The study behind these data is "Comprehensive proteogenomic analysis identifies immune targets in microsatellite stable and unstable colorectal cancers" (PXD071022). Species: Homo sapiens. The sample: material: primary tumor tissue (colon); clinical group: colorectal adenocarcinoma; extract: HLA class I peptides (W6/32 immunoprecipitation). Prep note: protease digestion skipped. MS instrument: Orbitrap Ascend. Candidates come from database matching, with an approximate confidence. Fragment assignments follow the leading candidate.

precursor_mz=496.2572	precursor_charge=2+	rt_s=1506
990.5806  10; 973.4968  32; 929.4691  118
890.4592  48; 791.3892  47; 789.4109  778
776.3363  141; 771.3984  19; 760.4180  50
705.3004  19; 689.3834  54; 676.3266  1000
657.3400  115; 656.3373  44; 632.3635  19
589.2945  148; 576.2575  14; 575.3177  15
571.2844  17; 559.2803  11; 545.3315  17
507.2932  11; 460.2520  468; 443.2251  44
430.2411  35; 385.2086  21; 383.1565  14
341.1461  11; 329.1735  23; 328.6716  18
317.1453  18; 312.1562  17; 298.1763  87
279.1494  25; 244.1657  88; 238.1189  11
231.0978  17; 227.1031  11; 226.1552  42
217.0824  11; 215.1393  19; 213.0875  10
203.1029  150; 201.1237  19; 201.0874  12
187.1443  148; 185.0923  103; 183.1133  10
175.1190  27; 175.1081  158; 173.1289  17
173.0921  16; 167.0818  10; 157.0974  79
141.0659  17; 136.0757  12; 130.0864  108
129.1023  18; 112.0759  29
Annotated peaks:
m/z 676.33: y6
m/z 789.41: y7
m/z 460.25: y4
m/z 175.11: a2
m/z 203.10: b2
m/z 589.29: y5
m/z 187.14: TI-CO internal
m/z 185.09: b2-H2O
m/z 298.18: b3-H2O
m/z 890.46: y8
m/z 443.23: y4-NH3
m/z 175.12: y1
m/z 385.21: b4-H2O
m/z 201.12: IS internal
m/z 771.40: y7-H2O
m/z 215.14: TI internal
m/z 571.28: y5-H2O
m/z 173.13: IS-CO internal
m/z 227.10: EP internal
m/z 217.08: SE internal
m/z 183.11: IS-H2O internal
Shortlist:
- TTISEPSTR | 99%
PTMs: none
Error: +1.7 ppm
Explained intensity: 71%
Bonds covered: 6 of 8
Protein's organism: Homo sapiens
Observed mass: 990.500 Da
Order not fixed by the main ion series: P6-T8
Further peaks fit a co-eluting peptide: ETAGSTSIPK, charge 2, m/z 495.76; its peaks: b2 231.10, y2 244.17, y5 545.33, y6 632.36, y7 689.38, y8 760.42